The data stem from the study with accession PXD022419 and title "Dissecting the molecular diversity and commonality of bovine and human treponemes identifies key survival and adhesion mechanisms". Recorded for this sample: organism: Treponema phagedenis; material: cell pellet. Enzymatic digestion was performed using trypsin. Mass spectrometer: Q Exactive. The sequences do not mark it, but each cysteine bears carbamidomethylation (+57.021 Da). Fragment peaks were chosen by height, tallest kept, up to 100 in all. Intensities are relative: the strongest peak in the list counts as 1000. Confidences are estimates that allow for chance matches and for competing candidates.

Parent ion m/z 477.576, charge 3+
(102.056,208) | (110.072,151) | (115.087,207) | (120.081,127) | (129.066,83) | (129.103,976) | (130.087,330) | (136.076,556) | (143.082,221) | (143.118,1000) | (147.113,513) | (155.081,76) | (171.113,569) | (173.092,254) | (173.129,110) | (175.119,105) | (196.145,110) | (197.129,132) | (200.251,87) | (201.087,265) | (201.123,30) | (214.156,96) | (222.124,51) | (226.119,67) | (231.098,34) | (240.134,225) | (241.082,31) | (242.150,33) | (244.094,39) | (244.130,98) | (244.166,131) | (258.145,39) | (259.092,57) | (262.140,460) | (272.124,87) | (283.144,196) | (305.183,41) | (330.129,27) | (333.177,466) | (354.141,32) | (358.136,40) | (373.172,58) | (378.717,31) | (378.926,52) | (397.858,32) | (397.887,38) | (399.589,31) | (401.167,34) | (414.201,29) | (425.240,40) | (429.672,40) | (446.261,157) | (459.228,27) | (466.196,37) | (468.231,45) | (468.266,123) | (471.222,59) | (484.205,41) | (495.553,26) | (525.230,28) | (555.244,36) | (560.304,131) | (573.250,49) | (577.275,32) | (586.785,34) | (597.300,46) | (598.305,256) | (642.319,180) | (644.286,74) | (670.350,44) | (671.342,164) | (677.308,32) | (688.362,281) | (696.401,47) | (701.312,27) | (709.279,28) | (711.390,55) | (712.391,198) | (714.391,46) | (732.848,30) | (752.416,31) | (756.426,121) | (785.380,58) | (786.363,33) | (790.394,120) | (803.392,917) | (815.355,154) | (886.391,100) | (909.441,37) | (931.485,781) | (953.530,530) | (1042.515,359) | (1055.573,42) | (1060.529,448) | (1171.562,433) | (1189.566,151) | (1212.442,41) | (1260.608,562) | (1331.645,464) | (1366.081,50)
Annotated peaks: 147.113 is y1; 262.140 is y2; 333.177 is y3; 446.261 is y4; 560.304 is y5; 688.362 is y6; 803.392 is y7; 931.485 is y8; 1060.529 is y9; 1189.566 is y10; 1260.608 is y11; 1331.645 is y12; 171.113 is b2; 242.150 is b3; 129.103 is y1-H2O; 130.087 is y1-NH3; 244.130 is y2-H2O; 670.350 is y6-H2O; 671.342 is y6-NH3; 785.380 is y7-H2O; 786.363 is y7-NH3; 1042.515 is y9-H2O; 1171.562 is y10-H2O; 143.118 is a2; 214.156 is a3; 115.087 is int(AA-CO); 143.082 is int(AA); 173.092 is int(AE-CO); 201.087 is int(AE); 231.098 is int(EE-CO); 240.134 is int(EK-H2O); 241.082 is int(EE-H2O); 244.094 is int(DQ); 258.145 is int(EK); 259.092 is int(EE); 272.124 is int(AAE); 330.129 is int(AEE); 358.136 is int(DQN); 373.172 is int(EKD); 401.167 is int(AAEE); 414.201 is int(NLAD); 471.222 is int(DQNL); 102.056 is imm E
Possible sequences:
* VAAEEKDQNLADK (99%)
Modified residues: none | Molecular formula: C59H99N17O24 | Matched intensity: 69% | Bond coverage: 12 of 12 | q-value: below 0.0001 | Precursor neutral mass: 1429.706 Da | Stretches of unproven order: none